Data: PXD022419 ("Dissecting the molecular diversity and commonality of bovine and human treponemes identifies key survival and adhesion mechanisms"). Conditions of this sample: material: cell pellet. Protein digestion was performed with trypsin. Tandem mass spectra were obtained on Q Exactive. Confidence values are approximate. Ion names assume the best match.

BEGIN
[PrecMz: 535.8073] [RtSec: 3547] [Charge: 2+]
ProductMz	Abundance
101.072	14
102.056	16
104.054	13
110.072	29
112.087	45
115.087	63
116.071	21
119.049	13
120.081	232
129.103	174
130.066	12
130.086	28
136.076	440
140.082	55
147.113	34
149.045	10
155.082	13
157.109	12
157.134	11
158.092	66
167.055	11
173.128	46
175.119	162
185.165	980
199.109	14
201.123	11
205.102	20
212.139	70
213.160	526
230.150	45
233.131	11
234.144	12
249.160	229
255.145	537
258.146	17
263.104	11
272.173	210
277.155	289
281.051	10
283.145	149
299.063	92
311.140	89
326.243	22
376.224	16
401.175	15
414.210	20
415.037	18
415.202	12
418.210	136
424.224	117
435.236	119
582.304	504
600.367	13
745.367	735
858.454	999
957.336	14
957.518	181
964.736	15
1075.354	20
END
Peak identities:
| m/z | ion |
|---|---|
| 175.119 | y1 |
| 272.173 | y2 |
| 435.236 | y3 |
| 582.304 | y4 |
| 745.367 | y5 |
| 858.454 | y6 |
| 957.518 | y7 |
| 213.160 | b2 |
| 326.243 | b3 |
| 157.109 | y1-H2O |
| 158.092 | y1-NH3 |
| 255.145 | y2-NH3 |
| 418.210 | y3-NH3 |
| 283.145 | y4-NH3++ |
| 185.165 | a2 |
| 249.160 | int. LY-CO |
| 277.155 | int. LY |
| 311.140 | int. YF |
| 376.224 | int. VLY |
| 424.224 | int. LYF |
| 112.087 | immonium R-NH3 |
| 120.081 | immonium F |
| 136.076 | immonium Y |
Best match: IVLYFYPR
Confidence: high
Calculated monoisotopic mass: 1069.5961 Da; Error: +3.7 ppm; Intensity explained: 87%; Bond coverage: 7 of 7; From protein: thioredoxin-dependent peroxiredoxin (ygaF, A0A0B7H0Z3); Residues: 31-38; Precursor neutral mass: 1069.600 Da; Residues the ladder does not order: none